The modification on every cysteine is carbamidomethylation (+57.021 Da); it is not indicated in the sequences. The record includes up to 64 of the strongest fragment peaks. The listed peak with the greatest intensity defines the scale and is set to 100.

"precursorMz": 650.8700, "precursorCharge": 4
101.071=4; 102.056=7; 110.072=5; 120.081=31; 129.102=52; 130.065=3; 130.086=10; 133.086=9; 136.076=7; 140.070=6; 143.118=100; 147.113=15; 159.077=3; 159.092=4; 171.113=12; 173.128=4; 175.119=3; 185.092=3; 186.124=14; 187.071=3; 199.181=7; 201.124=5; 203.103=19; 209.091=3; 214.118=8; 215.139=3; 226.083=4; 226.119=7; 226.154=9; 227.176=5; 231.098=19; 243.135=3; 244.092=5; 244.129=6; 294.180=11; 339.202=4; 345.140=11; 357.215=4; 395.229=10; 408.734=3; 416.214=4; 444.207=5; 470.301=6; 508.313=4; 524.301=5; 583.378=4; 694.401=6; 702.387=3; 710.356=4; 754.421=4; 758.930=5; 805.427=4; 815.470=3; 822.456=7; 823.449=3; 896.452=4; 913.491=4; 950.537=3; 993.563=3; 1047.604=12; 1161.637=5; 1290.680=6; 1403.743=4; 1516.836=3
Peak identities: y1 +K at 147.113, y2 +F at 294.180, y3 +T at 395.229, y4 +L at 508.313, y5 +W at 694.401, y6 +Q at 822.456, y7 +K at 950.537, y8 +P at 1047.604, y8++ at 524.301, y9 +N at 1161.637, y10 +E at 1290.680, y11++ +I at 702.387, y12 +L at 1516.836, y12++ at 758.930, y13++ +I at 815.470, y16++ +LDK at 993.563, b2 +GI at 171.113, y1-H2O at 129.102, y1-NH3 at 130.086, y6-NH3 at 805.427, a2 at 143.118, NV-CO internal at 186.124, IL-CO internal at 199.181, TE-CO internal at 203.103, NV internal at 214.118, IT internal at 215.139, EN-H2O internal at 226.083, PK internal at 226.154, IL internal at 227.176, TE internal at 231.098, IE internal at 243.135, EN internal at 244.092, DK internal at 244.129, TEN internal at 345.140, LDK internal at 357.215, TENV internal at 444.207, PKQWLT internal at 754.421, imm. Q at 101.071, imm. E at 102.056, imm. F at 120.081, imm. W at 159.092
Candidate: GITENVLDKILIENPKQWLTFK as its M+1 isotope (highly likely)
Chemical formula: C121H195N29O34
Monoisotopic mass: 2598.4421 Da
Matched intensity: 82%
Bond coverage: 15 of 21
Order not fixed by the main ion series: G1-I2, T3-V6, L7-K9

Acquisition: Sample: Homo sapiens. Enzyme used for proteolysis: trypsin. Fragmentation by HCD.